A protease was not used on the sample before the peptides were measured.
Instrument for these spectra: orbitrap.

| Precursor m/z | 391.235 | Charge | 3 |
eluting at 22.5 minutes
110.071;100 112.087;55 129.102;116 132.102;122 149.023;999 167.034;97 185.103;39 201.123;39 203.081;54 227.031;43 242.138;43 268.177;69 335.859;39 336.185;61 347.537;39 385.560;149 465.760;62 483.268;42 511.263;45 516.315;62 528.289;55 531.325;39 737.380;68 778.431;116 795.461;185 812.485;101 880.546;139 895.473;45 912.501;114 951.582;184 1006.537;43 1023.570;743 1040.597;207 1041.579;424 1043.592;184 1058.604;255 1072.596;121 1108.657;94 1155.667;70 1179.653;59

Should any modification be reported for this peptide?
No reportable modification.

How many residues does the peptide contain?
9 residues.

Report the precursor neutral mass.
A neutral mass of 1170.683 Da follows from (m/z − 1.00728) × 3.

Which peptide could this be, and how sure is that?
KRNEKRIDL, probability 99%

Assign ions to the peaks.
132.102: y1
516.315: y4
1043.592: y8
528.289: b4
812.485: b6
1040.597: b8
268.177: b2-NH3
511.263: b4-NH3
795.461: b6-NH3
1023.570: b8-NH3
385.560: p-NH3^3
112.087: Imm-R-NH3

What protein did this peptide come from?
Flavin-containing monooxygenase 2 (FMO2, Q99518), residues 411 to 419.

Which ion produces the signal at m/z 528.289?
The signal at m/z 528.289 is annotated b4: the first 4 residues (KRNE), charge 1+.

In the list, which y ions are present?
y1, y4 and y8.

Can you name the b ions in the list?
b4, b6 and b8.